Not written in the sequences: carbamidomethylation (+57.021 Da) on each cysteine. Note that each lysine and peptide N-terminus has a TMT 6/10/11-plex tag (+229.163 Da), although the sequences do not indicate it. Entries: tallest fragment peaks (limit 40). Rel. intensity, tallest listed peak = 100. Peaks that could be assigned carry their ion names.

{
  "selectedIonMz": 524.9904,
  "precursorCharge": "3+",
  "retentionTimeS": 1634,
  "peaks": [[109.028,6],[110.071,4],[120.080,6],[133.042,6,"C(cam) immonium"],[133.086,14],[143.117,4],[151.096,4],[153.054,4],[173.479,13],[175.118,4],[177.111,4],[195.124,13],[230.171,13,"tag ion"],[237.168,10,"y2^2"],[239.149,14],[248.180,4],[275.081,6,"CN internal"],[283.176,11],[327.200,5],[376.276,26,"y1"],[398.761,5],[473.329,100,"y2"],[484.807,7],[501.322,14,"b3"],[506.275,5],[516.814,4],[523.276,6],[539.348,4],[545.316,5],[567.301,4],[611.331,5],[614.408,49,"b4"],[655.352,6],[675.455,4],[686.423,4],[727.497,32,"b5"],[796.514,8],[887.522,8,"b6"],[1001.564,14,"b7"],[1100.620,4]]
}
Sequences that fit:
#1 TVALLCNVPK (99%)
Modifications: only the fixed ones; Molecular formula: C65[13C]8H127N15[15N]2O18S; Calculated monoisotopic mass: 1571.9475 Da; Mass error: +1.2 ppm; Explained intensity: 60%; Backbone bonds with an ion: 7 of 9; Source protein: Uncharacterized protein (CHLRE_05g233050v5, A8JG73); Taxon: Chlamydomonas reinhardtii; Stretches of unproven order: T1-A3

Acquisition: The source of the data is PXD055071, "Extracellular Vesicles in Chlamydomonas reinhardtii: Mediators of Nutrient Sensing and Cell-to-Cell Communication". The biological source of the sample is Chlamydomonas reinhardtii. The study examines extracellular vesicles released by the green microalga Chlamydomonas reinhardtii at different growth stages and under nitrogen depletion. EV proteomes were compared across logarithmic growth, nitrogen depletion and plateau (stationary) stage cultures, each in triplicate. Sample details: material: extracellular vesicles from culture medium. Protein cleavage by trypsin. Instrument: Orbitrap Fusion; fragmentation: HCD.